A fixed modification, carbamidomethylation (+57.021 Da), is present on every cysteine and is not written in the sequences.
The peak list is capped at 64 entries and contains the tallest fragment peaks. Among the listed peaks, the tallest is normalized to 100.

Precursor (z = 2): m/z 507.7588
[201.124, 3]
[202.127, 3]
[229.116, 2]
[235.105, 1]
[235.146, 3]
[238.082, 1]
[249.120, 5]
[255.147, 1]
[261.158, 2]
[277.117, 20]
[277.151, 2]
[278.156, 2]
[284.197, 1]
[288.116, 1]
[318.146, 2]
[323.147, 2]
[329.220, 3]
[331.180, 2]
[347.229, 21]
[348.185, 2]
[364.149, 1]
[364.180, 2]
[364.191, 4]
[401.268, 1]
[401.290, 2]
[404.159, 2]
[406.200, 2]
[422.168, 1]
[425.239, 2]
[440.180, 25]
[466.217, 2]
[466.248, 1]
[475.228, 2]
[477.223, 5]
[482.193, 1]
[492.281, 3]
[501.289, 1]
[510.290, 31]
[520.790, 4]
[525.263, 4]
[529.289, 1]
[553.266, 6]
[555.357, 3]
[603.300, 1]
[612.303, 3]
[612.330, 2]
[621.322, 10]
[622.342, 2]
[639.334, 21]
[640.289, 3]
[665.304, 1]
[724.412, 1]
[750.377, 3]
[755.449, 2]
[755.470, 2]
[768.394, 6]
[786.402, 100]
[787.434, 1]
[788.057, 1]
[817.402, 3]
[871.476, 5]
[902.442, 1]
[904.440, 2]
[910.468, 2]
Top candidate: DIFEYLSK [high]
Formula: C48H71N9O15
Intensity explained: 72%
Bonds covered: 4 of 7
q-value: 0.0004
From protein: UDP-galactopyranose mutase (CCNA_00465, A0A0H3C4Q9)
Residues: 71-78
Observed mass: 1013.503 Da
Order not fixed by the main ion series: D1-I2, L6-K8
Peak labels:
| m/z | ion |
|---|---|
| 347.23 | y3 |
| 510.29 | y4 |
| 639.33 | y5 |
| 786.40 | y6 |
| 229.12 | b2 |
| 329.22 | y3-H2O |
| 492.28 | y4-H2O |
| 621.32 | y5-H2O |
| 768.39 | y6-H2O |
| 201.12 | a2 |
| 261.16 | int(IF) |
| 277.12 | int(FE) |
| 406.20 | int(EYL) |
| 422.17 | int(FEY-H2O) |
| 440.18 | int(FEY) |
| 553.27 | int(IFEY) |

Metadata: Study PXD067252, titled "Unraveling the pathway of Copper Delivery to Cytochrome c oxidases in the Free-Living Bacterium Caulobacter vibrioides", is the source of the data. The sample derives from Caulobacter vibrioides NA1000. Conditions of this sample: strain: NA1000; material: whole cells. The peptides come from proteins digested with trypsin. The experiment used timsTOF Pro as its mass spectrometer.